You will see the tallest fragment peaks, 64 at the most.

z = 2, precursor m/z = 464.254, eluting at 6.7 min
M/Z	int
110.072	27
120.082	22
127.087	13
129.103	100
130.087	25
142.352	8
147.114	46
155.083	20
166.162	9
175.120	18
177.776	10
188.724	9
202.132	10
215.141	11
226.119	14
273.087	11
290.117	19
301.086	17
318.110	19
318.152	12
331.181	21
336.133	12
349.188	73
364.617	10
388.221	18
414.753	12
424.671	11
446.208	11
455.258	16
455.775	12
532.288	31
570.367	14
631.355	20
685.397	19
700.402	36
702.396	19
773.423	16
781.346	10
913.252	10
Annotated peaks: 175.120: y1 | 532.288: y5 | 631.355: y6 | 702.396: y7 | 773.423: y8 | 155.083: b2 | 226.119: b3 | 127.087: a2 | 455.258: p-H2O++
Interpretation: GPAAVAQGTR [90%]
PTMs: none | Formula: C38H66N14O13 | Explained intensity: 21% | Bonds covered: 5 of 9 | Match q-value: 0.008 | Precursor neutral mass: 926.493 Da | Order taken from the database: G1-P2, A6-T9

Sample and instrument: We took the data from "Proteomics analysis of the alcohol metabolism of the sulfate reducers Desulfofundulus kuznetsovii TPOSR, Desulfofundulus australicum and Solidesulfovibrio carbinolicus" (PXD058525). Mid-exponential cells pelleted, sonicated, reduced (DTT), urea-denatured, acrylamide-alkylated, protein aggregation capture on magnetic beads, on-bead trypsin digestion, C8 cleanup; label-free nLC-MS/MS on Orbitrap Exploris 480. Recorded for this sample: material: cells; genotype: wild type; treatment: electron donor: ethanol; dose: 20 mM; medium: sulfate basal medium with cobalt and vitamin B12; time: mid-exponential phase. Protein cleavage by trypsin. Run on Orbitrap Exploris 480, fragmented with HCD.